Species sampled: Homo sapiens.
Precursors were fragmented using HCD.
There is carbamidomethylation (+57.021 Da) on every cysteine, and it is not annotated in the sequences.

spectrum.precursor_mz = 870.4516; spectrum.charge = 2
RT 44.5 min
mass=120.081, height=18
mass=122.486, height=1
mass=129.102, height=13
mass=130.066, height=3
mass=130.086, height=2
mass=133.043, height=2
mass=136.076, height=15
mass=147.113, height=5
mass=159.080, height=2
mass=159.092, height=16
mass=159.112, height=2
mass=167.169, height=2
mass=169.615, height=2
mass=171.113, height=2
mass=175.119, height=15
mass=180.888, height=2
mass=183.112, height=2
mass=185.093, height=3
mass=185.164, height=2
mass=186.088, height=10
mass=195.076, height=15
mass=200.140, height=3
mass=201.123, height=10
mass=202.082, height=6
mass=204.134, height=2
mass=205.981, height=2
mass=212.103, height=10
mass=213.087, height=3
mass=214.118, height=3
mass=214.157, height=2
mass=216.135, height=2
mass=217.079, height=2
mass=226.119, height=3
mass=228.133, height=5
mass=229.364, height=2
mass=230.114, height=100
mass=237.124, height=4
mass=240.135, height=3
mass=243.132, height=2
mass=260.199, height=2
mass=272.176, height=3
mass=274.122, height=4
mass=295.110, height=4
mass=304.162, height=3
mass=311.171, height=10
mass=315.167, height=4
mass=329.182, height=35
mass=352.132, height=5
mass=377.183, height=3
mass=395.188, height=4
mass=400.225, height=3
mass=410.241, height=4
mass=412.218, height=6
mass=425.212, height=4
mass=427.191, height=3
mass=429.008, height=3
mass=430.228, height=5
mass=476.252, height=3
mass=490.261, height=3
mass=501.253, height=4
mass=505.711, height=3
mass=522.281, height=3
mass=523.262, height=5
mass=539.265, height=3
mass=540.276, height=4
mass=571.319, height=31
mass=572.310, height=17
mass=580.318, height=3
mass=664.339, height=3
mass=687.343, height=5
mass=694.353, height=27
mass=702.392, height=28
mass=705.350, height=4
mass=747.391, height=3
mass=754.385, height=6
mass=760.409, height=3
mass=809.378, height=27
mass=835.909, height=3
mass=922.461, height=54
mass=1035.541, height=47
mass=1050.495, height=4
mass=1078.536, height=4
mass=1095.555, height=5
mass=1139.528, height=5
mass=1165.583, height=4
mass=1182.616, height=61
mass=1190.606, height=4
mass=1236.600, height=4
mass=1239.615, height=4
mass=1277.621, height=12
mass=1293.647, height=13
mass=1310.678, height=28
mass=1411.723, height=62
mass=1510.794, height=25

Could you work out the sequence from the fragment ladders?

Precursor at m/z 870.4516 and 2+, hence neutral mass 1738.889 Da.

Stepping through the y ions from the C-terminus, beginning from water plus a proton (19.018):
y1 175.119: +156.101 = R
y2 304.162: +129.043 = E
y 694.353: +390.191 = an unread stretch
y 809.378: +115.025 = D
y 922.461: +113.083 = L/I
y 1035.541: +113.080 = L/I
y 1182.616: +147.075 = F
y 1310.678: +128.062 = Q
y 1411.723: +101.045 = T
y 1510.794: +99.071 = V
Remainder from the last y ion to MH+: 229.10 = a gap that fits Q + T (order open)

From a start of one proton (1.007), the b ions read from the N-terminal end:
b2 230.114: +229.107 = a gap that fits Q + T (order open)
b3 329.182: +99.068 = V
b4 430.228: +101.046 = T
b6 705.350: +275.122 = a gap that fits F + Q, or K + M(+15.99) (order open)

So far the sequence reads [229.107 Da]VTQFLLD[390.191 Da]ER, with masses in place of the unread parts. Mass does not tell L from I, so L stands for either.

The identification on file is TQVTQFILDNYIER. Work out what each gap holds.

The gap of 229.107 is TQ, calculated 229.106.
The gap of 390.191 is NYI, calculated 390.190.
Peptide mass: 1738.889 Da (calculated).

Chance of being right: 0.99
Explained peaks:
| m/z | ion |
|---|---|
| 230.114 | b2+ |
| 1411.723 | y11+ |
| 1182.616 | y9+ |
| 922.461 | y7+ |
| 1035.541 | y8+ |
| 329.182 | b3+ |
| 1310.678 | y10+ |
| 809.378 | y6+ |
| 694.353 | y5+ |
| 1510.794 | y12+ |
| 120.081 | immonium F |
| 136.076 | immonium Y |
| 175.119 | y1+ |
| 1293.647 | y10-NH3+ |
| 212.103 | b2-H2O+ |
| 201.123 | internal VT |
| 311.171 | b3-H2O+ |
| 412.218 | b4-H2O+ |
| 228.133 | internal QV |
| 687.343 | b6-H2O+ |
| 430.228 | b4+ |
| 540.276 | b5-H2O+ |
| 1165.583 | y9-NH3+ |
| 705.350 | b6+ |
| 213.087 | b2-NH3+ |
| 476.252 | internal VTQF |
| 377.183 | internal TQF |
| 747.391 | y12-NH3++ |
| 304.162 | y2+ |
| 200.140 | internal QV-CO |
| 183.112 | internal VT-H2O |
| 243.132 | internal IE |